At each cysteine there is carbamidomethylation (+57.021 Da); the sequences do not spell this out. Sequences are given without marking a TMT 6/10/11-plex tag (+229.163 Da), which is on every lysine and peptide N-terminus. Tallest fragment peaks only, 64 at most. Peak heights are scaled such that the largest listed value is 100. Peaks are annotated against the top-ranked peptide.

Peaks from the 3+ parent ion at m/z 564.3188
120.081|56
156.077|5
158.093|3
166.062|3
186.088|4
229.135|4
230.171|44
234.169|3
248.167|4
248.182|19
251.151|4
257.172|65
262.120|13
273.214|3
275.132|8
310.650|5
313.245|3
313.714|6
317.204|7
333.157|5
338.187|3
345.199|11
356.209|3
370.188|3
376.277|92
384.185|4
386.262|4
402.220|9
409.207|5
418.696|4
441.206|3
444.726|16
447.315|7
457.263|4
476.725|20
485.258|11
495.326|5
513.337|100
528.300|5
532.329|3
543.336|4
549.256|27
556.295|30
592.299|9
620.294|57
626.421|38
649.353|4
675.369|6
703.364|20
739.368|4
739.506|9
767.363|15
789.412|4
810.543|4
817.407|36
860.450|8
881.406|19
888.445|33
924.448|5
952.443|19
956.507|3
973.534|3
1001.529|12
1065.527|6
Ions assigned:
mz,ion
120.08,immonium F
158.09,int. NA-28
186.09,int. NA
230.17,tag ion
251.15,int. IH
257.17,y2(2+)
262.12,int. FN
313.71,y3(2+)
317.20,a1
333.16,int. AFN
345.20,b1
376.28,y1
402.22,b2
485.26,b3-64
495.33,y2-18
513.34,y2
549.26,b3
556.30,b4-64
592.30,a4
620.29,b4
626.42,y3
703.36,b5-64
739.37,a5
739.51,y4
767.36,b5
810.54,y5
817.41,b6-64
881.41,b6
888.45,b7-64
924.45,a7
952.44,b7
1001.53,b8-64
1065.53,b8
Call: DGM(+15.99)AFNALIHK
P(correct): 99%
Modified residues: oxidation on M3 | Precursor error: +4.0 ppm | Share of listed intensity explained: 82% | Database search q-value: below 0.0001 | Source protein: Spectrin beta chain, non-erythrocytic 1 (Sptbn1, Q62261) | Protein positions: 204-214

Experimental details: Sample organism: Mus musculus. The sample: material: spinal cord, Triton X-100 insoluble fraction; extract: 0.5% Triton X-100 insoluble fraction. For digestion, trypsin was used. The instrument was Orbitrap Fusion Lumos.